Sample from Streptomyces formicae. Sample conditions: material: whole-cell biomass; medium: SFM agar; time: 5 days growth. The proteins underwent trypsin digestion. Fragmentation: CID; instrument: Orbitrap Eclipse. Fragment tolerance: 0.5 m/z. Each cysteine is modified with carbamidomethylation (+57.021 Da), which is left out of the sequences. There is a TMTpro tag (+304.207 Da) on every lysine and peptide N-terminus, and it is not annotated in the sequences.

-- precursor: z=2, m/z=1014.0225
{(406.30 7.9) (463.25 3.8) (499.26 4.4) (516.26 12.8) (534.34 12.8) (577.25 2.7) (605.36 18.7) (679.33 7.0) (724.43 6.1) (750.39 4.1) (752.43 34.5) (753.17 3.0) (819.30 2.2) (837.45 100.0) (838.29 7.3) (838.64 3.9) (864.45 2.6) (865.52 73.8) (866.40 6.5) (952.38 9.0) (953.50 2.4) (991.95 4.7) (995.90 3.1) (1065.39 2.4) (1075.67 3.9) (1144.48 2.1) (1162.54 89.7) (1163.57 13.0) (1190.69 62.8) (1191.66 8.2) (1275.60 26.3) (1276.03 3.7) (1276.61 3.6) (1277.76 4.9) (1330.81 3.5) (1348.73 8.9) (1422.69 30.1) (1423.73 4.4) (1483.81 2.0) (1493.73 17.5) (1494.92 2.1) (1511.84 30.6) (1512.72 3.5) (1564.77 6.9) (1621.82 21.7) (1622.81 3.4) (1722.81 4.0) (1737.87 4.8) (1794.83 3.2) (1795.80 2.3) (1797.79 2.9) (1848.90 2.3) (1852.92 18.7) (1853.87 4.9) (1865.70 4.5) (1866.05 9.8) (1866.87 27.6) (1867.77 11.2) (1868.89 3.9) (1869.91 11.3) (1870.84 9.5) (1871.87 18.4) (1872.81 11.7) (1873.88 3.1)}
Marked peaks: 516.26: y4; 679.33: y5; 750.39: y6; 837.45: y7; 952.38: y8; 1065.39: y9; 1162.54: y10; 1275.60: y11; 1422.69: y12; 1493.73: y13; 1564.77: y14; 1621.82: y15; 406.30: b1; 463.25: b2; 534.34: b3; 605.36: b4; 752.43: b5; 865.52: b6; 1075.67: b8; 1190.69: b9; 1277.76: b10; 1348.73: b11; 1511.84: b12; 1737.87: b14; 1852.92: b15; 499.26: y4-NH3; 819.30: y7-H2O; 1144.48: y10-H2O; 1330.81: b11-H2O; 724.43: a5; 1483.81: a12; 838.29: y7 M+1; 866.40: b6 M+1; 953.50: y8 M+1; 1163.57: y10 M+1; 1191.66: b9 M+1; 1423.73: y12 M+1; 1494.92: y13 M+1; 1512.72: b12 M+1; 1622.81: y15 M+1; 1853.87: b15 M+1
Best candidate: TGAAFLPLDSAYPEDR
Est. probability: 99%
Modified residues: only the fixed ones
Molecular formula: C85[13C]7H140N20[15N]2O29
Matched intensity: 82%
Cleavages seen: 14 of 15
From protein: Siderophore biosynthesis non-ribosomal peptide synthetase modules, Bacillibactin synthetase component F (KY5_0303c, A0A291Q0R2)